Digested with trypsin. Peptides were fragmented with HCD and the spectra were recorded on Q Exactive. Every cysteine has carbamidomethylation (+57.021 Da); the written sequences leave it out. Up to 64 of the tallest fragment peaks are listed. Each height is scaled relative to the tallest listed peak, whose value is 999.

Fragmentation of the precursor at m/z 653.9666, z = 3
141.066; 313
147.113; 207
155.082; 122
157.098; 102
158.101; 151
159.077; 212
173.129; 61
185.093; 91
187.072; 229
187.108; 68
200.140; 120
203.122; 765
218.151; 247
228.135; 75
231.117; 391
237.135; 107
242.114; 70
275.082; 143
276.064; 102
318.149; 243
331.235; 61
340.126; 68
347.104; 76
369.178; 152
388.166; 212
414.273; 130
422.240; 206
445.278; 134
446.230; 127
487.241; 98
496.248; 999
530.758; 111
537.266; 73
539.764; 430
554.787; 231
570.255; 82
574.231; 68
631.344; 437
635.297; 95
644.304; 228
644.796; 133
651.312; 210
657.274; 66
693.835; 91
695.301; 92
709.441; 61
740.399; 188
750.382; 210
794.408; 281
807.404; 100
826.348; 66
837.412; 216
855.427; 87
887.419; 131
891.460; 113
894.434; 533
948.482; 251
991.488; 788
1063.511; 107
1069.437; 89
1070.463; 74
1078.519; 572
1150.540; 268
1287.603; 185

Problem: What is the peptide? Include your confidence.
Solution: ADCNLVHSN(deam)GPYGENLAK
Confidence: 99%

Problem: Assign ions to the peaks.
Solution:
  147.113 y1
  159.077 a2
  187.072 b2
  200.140 y2-H2O
  218.151 y2
  318.149 GPY internal
  331.235 y3
  340.126 HSN(deam) internal
  347.104 b3
  388.166 CNL internal
  445.278 y4
  446.230 y8(2+)
  574.231 b5
  631.344 y6
  635.297 y12-H2O(2+)
  644.304 y12(2+)
  693.835 y13(2+)
  750.382 y14(2+)
  794.408 y7
  807.404 y15(2+)
  887.419 y16(2+)
  891.460 y8
  948.482 y9
  1063.511 y10
  1069.437 b10
  1150.540 y11
  1287.603 y12

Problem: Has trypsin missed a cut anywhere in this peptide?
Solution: No missed cleavages.